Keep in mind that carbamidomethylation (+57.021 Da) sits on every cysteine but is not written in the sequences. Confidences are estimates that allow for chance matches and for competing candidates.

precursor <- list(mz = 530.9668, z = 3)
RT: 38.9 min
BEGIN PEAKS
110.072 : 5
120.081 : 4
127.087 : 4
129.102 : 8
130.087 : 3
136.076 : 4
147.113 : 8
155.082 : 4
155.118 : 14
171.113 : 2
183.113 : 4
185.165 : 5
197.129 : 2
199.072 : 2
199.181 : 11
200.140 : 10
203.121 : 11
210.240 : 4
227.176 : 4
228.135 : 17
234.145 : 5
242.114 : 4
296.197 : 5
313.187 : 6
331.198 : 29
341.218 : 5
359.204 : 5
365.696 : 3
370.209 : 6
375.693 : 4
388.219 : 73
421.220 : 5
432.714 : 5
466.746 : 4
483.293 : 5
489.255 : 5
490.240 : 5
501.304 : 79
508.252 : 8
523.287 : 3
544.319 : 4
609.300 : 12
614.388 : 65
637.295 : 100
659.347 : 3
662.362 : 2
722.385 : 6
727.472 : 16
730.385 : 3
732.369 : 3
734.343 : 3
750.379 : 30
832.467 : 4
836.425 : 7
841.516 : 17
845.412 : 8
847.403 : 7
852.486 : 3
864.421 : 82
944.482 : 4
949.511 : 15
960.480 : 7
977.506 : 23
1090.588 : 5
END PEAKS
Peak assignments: 147.113: y1+, 234.145: y2+, 331.198: y3+, 388.219: y4+, 501.304: y5+, 614.388: y6+, 727.472: y7+, 841.516: y8+, 421.220: b3+, 508.252: b4+, 637.295: b5+, 750.379: b6+, 375.693: b6++, 864.421: b7+, 432.714: b7++, 977.506: b8+, 489.255: b8++, 1090.588: b9+, 129.102: y1-H2O+, 130.087: y1-NH3+, 313.187: y3-H2O+, 370.209: y4-H2O+, 483.293: y5-H2O+, 490.240: b4-H2O+, 732.369: b6-H2O+, 847.403: b7-NH3+, 960.480: b8-NH3+, 609.300: a5+, 722.385: a6+, 836.425: a7+, 949.511: a8+, 127.087: int GP-CO, 155.082: int GP, 171.113: int IG, 199.181: int II-CO, 200.140: int IN-CO, 227.176: int II, 228.135: int IN, 242.114: int GPS, 341.218: int INI, 136.076: Imm-Y
Assignment: RYTSEINIIIGPSK (prob. 0.99)
Formula: C71H119N19O22 | Monoisotopic mass: 1589.8777 Da | Explained intensity: 87% | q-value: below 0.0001 | Protein: Glutamate dehydrogenase (gdhA1, Q0KEF0) | Residues: 147-160 | Taxon: Cupriavidus necator | Stretches of unproven order: R1-T3

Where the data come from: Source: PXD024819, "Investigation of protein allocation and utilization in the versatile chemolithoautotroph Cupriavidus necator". Species: Cupriavidus necator H16. Protein digestion was performed with trypsin. Precursors were fragmented using HCD; instrument: Q Exactive HF.